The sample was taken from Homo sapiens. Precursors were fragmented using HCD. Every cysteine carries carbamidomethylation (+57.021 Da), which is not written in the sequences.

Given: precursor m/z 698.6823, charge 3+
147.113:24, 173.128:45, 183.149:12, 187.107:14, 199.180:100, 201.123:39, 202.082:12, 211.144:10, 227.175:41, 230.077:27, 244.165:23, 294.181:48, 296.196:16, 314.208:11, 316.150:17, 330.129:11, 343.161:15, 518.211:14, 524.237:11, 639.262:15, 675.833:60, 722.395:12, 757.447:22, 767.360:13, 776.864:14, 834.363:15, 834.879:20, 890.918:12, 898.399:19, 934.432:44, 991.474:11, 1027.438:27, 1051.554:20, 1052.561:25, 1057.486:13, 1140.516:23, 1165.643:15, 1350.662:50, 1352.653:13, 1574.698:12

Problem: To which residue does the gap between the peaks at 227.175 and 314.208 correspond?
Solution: The gap comes to 87.033. The residue that fits is serine (S), residue mass 87.032.

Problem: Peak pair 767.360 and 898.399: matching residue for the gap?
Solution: The observed gap, 131.039, agrees with the residue mass of methionine (M), 131.040.

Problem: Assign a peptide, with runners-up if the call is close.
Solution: ILSLDSDPLLEMKDDDFK
Assignment confidence: 0.99

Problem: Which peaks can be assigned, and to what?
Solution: 147.113 -> y1, 294.181 -> y2, 524.237 -> y4, 639.262 -> y5, 767.360 -> y6, 898.399 -> y7, 1027.438 -> y8, 1140.516 -> y9, 1350.662 -> y11, 675.833 -> y11^2+, 776.864 -> y13^2+, 890.918 -> y15^2+, 934.432 -> y16^2+, 227.175 -> b2, 314.208 -> b3, 296.196 -> b3-H2O, 199.180 -> a2, 173.128 -> internal LS-CO, 183.149 -> internal PL-CO, 201.123 -> internal LS, 211.144 -> internal PL, 316.150 -> internal SLD

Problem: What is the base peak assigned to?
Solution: Ion: a2. m/z: 199.180. Corresponds to the first 2 residues (IL), charge 1+, minus CO.

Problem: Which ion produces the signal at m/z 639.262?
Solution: That's y5 at m/z 639.262, in other words the last 5 residues (DDDFK), charge 1+.

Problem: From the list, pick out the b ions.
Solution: b2 and b3.

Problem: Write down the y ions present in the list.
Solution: y1, y2, y4, y5, y6, y7, y8, y9, y11, y13, y15 and y16.